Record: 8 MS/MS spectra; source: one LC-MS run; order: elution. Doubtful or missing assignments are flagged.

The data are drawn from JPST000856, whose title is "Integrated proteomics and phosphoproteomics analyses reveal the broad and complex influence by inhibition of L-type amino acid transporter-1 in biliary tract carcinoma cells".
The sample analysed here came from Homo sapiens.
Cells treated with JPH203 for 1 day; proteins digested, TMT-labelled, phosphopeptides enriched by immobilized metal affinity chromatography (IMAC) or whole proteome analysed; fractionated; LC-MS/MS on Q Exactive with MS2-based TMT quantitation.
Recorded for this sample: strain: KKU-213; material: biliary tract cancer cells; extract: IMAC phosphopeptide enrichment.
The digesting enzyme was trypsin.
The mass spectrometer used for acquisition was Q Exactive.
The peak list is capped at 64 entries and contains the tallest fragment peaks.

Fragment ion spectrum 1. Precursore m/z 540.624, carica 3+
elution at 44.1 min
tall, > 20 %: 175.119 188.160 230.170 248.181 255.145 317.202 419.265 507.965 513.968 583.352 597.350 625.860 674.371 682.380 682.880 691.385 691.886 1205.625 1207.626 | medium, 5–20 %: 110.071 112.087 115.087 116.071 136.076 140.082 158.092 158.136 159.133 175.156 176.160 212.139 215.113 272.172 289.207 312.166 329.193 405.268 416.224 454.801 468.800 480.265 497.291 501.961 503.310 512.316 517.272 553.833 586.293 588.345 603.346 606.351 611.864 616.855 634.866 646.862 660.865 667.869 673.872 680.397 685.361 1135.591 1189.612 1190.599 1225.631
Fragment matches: {"y1 +R": 175.119, "y2 +P": 272.172, "y3 +G": 329.193, "y4 +S": 416.224, "y5 +T": 517.272, "b1 +[TMT6plex]-S": 317.202, "b2 +Y": 480.265, "b3 2+ +K[TMT6plex]": 419.265, "b4 2+ +V": 468.800, "y1-NH3": 158.092, "y2-NH3": 255.145, "y3-NH3": 312.166, "y6-H3PO4": 586.293, "y7-H3PO4": 685.361, "y9-H3PO4 2+": 603.346, "b5-H3PO4 2+": 503.310, "b6-H3PO4 2+": 553.833, "b7-H3PO4 2+": 597.350, "b8-H3PO4 2+": 625.860, "a1": 289.207, "prec-H3PO4 3+": 507.965, "immonium R-NH3": 112.087, "immonium Y": 136.076, "cleaved tag": 230.170}
Putative peptide: [TMT6plex]-SYK[TMT6plex]VS[Phospho]TSGPR
Est. probability: 95%
Lower-ranked matches: nothing close
Matched intensity: 41%

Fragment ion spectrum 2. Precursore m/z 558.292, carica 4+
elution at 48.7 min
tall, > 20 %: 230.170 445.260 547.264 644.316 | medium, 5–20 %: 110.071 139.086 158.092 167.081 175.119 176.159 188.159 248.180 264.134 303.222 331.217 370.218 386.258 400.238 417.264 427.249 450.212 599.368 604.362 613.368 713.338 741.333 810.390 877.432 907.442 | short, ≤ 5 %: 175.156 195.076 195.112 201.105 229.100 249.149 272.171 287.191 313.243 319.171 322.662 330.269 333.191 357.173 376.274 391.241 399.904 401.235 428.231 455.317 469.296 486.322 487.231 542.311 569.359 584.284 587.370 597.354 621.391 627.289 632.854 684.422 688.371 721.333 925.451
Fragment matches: {"y1 +R": 175.119, "y3 +SG": 319.171, "y4 +M": 450.212, "y5 +P": 547.264, "y6 +P": 644.316, "y6 2+": 322.662, "b1 +[TMT6plex]-T": 331.217, "b2 +N": 445.260, "b3 +P": 542.311, "b7 2+": 613.368, "y1-NH3": 158.092, "y6-NH3": 627.289, "y7-H3PO4": 713.338, "y7-H3PO4 2+": 357.173, "y8-H3PO4": 810.390, "y9-H3PO4": 907.442, "y10-H3PO4 2+": 632.854, "b2-H2O": 427.249, "b2-NH3": 428.231, "b7-H2O 2+": 604.362, "a1": 303.222, "a2": 417.264, "PP internal": 195.112, "PM-CO internal": 201.105, "PM internal": 229.100, "K[TMT6plex]P internal": 455.317, "QK[TMT6plex] internal": 486.322, "TQK[TMT6plex]-H2O internal": 569.359, "TQK[TMT6plex] internal": 587.370, "PTQK[TMT6plex] internal": 684.422, "cleaved tag": 230.170}
Putative peptide: [TMT6plex]-TNPPTQK[TMT6plex]PPS[Phospho]PPMSGR
Est. probability: 99%
Lower-ranked matches: nothing close
Matched intensity: 70%

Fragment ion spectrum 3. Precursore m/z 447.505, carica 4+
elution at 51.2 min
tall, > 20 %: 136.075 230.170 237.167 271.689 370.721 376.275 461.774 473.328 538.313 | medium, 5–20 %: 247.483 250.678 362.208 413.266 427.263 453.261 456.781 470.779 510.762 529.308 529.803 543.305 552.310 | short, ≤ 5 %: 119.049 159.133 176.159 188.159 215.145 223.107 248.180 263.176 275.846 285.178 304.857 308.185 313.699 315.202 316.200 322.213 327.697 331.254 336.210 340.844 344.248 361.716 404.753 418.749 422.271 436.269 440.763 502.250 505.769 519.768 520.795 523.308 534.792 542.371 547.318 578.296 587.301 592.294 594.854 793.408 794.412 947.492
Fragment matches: {"y1 +K[TMT6plex]": 376.275, "y2 +P": 473.328, "y2 2+": 237.167, "b2 +[TMT6plex]-RR": 542.371, "b2 2+": 271.689, "b3 2+ +E": 336.210, "b6 2+ +S[Phospho]LS": 519.768, "b2-NH3 2+": 263.176, "b3-NH3 2+": 327.697, "b4-H3PO4 2+": 370.721, "b5-H3PO4 2+": 427.263, "b6-H3PO4 2+": 470.779, "b6-H2O 2+": 510.762, "b7-H3PO4 2+": 552.310, "b7-H2O 2+": 592.294, "immonium Y": 136.075, "cleaved tag": 230.170}
Putative peptide: [TMT6plex]-RRES[Phospho]LSYIPK[TMT6plex]
Est. probability: 98%
Lower-ranked matches: nothing close
Matched intensity: 61%

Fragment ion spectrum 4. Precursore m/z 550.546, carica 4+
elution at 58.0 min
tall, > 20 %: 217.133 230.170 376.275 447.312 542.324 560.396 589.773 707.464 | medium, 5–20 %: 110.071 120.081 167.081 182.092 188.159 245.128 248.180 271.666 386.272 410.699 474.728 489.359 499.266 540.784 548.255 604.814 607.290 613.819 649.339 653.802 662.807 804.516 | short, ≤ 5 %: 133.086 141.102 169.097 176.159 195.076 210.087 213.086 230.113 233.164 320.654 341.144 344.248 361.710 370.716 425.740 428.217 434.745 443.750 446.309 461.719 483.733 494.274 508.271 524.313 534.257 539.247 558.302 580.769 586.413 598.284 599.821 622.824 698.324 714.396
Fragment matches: {"y1 +K[TMT6plex]": 376.275, "y2 +A": 447.312, "y3 +I": 560.396, "y4 +F": 707.464, "y5 +P": 804.516, "b1 +[TMT6plex]-R": 386.272, "b3 2+ +SS[Phospho]": 320.654, "b6 2+ +PTQ": 483.733, "b7 2+ +E": 548.255, "b9 2+ +TQ": 662.807, "b10 2+ +A": 698.324, "b3-H3PO4": 542.324, "b3-H3PO4 2+": 271.666, "b5-H3PO4 2+": 370.716, "b5-H2O 2+": 410.699, "b6-H3PO4 2+": 434.745, "b6-H2O 2+": 474.728, "b7-H3PO4 2+": 499.266, "b7-H2O 2+": 539.247, "b8-H2O 2+": 589.773, "b9-H3PO4 2+": 613.819, "b9-H2O 2+": 653.802, "b10-H3PO4 2+": 649.339, "AP-CO internal": 141.102, "AP internal": 169.097, "PF-CO internal": 217.133, "TQ internal": 230.113, "PF internal": 245.128, "immonium F": 120.081, "cleaved tag": 230.170}
Putative peptide: [TMT6plex]-RSS[Phospho]PTQETQAPFIAK[TMT6plex]
Est. probability: 85%
Lower-ranked matches: [TMT6plex]-RS[Phospho]SPTQETQAPFIAK[TMT6plex] (prob. 15%)
Positional isomers that this scan does not fully resolve.
Matched intensity: 75%

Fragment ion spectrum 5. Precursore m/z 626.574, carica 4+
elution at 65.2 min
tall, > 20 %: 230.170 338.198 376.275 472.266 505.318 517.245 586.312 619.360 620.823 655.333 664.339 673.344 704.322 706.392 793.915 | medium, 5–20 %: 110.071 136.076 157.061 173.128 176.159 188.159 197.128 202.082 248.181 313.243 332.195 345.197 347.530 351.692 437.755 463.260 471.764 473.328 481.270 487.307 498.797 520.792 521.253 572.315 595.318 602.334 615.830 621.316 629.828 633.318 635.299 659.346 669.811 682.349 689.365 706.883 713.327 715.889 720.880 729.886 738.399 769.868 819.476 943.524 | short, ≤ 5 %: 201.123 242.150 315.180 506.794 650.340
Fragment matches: {"y1 +K[TMT6plex]": 376.275, "y2 +E": 505.318, "y3 +N": 619.360, "y4 +S": 706.392, "y5 +I": 819.476, "b1 +[TMT6plex]-D": 345.197, "b3 +GD": 517.245, "b4 2+ +K[TMT6plex]": 437.755, "b5 2+ +S[Phospho]": 521.253, "b7 2+ +PM": 635.299, "y2-H2O": 487.307, "y3-NH3": 602.334, "y4-NH3": 689.365, "b5-H3PO4": 943.524, "b5-H3PO4 2+": 472.266, "b6-H3PO4 2+": 520.792, "b7-H3PO4 2+": 586.312, "b8-H3PO4 2+": 629.828, "b8-H2O 2+": 669.811, "b9-H3PO4 2+": 673.344, "b9-H2O 2+": 713.327, "b10-H3PO4 2+": 729.886, "b10-H2O 2+": 769.868, "b11-H3PO4 2+": 793.915, "SL-CO internal": 173.128, "SL internal": 201.123, "SN internal": 202.082, "LQ internal": 242.150, "cleaved tag": 230.170}
Putative peptide: [TMT6plex]-DGDK[TMT6plex]S[Phospho]PMSSLQISNEK[TMT6plex]
Est. probability: 99%
Lower-ranked matches: nothing close
Matched intensity: 62%

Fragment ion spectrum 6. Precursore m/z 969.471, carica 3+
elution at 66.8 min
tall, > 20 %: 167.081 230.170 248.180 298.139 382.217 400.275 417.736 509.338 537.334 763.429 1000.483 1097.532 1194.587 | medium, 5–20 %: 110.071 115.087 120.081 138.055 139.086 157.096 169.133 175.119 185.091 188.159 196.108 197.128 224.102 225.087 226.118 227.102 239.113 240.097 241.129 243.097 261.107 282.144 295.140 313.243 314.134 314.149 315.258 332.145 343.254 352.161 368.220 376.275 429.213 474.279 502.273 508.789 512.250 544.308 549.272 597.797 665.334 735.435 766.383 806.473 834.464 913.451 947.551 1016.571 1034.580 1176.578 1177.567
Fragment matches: {"y1 +R": 175.119, "y4 +AQQ": 502.273, "y5 +Y": 665.334, "y6 +T": 766.383, "y7 +F": 913.451, "y8 +S": 1000.483, "y9 +P": 1097.532, "y9 2+": 549.272, "y10 +P": 1194.587, "y10 2+": 597.797, "b1 +[TMT6plex]-L": 343.254, "b2 +G": 400.275, "b3 +H": 537.334, "b5 +PE": 763.429, "b5 2+": 382.217, "b6 +A": 834.464, "b6 2+": 417.736, "b7 +L": 947.551, "b7 2+": 474.279, "y10-H2O": 1176.578, "y10-NH3": 1177.567, "b8-H3PO4": 1016.571, "b8-H3PO4 2+": 508.789, "b9-H3PO4 2+": 544.308, "a1": 315.258, "a3": 509.338, "a5": 735.435, "a6": 806.473, "SP-CO internal": 157.096, "SP-H2O internal": 167.081, "SP internal": 185.091, "PQ internal": 226.118, "PE internal": 227.102, "PPS internal": 282.144, "PEA internal": 298.139, "PPSF internal": 429.213, "immonium H": 110.071, "immonium F": 120.081, "cleaved tag": 230.170}
Putative peptide: [TMT6plex]-LGHPEALS[Phospho]AGTGSPQPPSFTYAQQR
Est. probability: 60%
Lower-ranked matches: [TMT6plex]-LGHPEALSAGTGS[Phospho]PQPPSFTYAQQR (prob. 30%); [TMT6plex]-LGHPEALSAGT[Phospho]GSPQPPSFTYAQQR (prob. 10%)
Positional isomers that this scan does not fully resolve.

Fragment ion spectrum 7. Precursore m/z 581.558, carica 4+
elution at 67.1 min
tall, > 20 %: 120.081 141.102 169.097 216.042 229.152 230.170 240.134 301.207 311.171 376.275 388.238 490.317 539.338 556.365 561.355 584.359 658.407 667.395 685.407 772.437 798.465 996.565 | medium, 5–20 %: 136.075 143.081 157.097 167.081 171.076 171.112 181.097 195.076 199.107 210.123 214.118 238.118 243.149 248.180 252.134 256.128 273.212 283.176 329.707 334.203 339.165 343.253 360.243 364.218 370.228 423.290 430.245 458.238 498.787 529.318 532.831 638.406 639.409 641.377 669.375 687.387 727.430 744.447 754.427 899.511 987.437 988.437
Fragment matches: {"y1 +K[TMT6plex]": 376.275, "y2 +N": 490.317, "y3 +A": 561.355, "y4 +P": 658.407, "y4 2+": 329.707, "b1 +[TMT6plex]-A": 301.207, "b2 +S": 388.238, "b4 +PV": 584.359, "b5 +T": 685.407, "b6 +S": 772.437, "y4-NH3": 641.377, "y5-H3PO4": 727.430, "y5-H3PO4 2+": 364.218, "y6-H3PO4": 798.465, "y7-H3PO4": 899.511, "y8-H3PO4": 996.565, "y8-H3PO4 2+": 498.787, "b2-H2O": 370.228, "b5-H2O": 667.395, "b6-H2O": 754.427, "a1": 273.212, "a2": 360.243, "a4": 556.365, "a6": 744.447, "PA-CO internal": 141.102, "AA internal": 143.081, "PA internal": 169.097, "PT-CO internal": 171.112, "PT-H2O internal": 181.097, "PT internal": 199.107, "AAA internal": 214.118, "SPA-H2O internal": 238.118, "PAA internal": 240.134, "SPA internal": 256.128, "PAAA internal": 311.171, "PAAAF internal": 458.238, "immonium F": 120.081, "cleaved tag": 230.170}
Putative peptide: [TMT6plex]-ASPVTSPAAAFPTAS[Phospho]PANK[TMT6plex]
Est. probability: 98%
Lower-ranked matches: nothing close
Matched intensity: 73%

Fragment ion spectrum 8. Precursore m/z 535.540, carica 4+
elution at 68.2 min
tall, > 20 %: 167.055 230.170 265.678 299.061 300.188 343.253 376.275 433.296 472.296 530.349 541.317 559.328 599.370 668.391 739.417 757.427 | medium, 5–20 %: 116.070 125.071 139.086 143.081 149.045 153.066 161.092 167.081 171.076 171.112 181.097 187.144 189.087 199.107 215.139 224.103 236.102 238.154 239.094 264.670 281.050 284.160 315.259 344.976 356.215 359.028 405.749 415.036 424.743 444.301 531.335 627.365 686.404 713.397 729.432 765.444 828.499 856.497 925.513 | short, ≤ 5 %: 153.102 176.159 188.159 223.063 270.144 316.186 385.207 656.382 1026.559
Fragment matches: {"y1 +K[TMT6plex]": 376.275, "y2 +G": 433.296, "y3 +P": 530.349, "y3 2+": 265.678, "b1 +[TMT6plex]-L": 343.253, "b2 +E": 472.296, "b3 +S": 559.328, "b4 +P": 656.382, "b5 +T": 757.427, "b6 +V": 856.497, "y4-H3PO4": 599.370, "y4-H3PO4 2+": 300.188, "y5-H3PO4": 686.404, "b3-H2O": 541.317, "b5-H2O": 739.417, "b7-H2O": 925.513, "b8-H2O": 1026.559, "a1": 315.259, "a2": 444.301, "a3": 531.335, "a5": 729.432, "a6": 828.499, "ST-CO internal": 161.092, "ST-H2O internal": 171.076, "PT-CO internal": 171.112, "PT-H2O internal": 181.097, "TL-CO internal": 187.144, "ST internal": 189.087, "PT internal": 199.107, "TL internal": 215.139, "TLT internal": 316.186, "SPTV internal": 385.207, "cleaved tag": 230.170}
Putative peptide: [TMT6plex]-LESPTVSTLTPSS[Phospho]PGK[TMT6plex]
Est. probability: 95%
Lower-ranked matches: nothing close
Matched intensity: 66%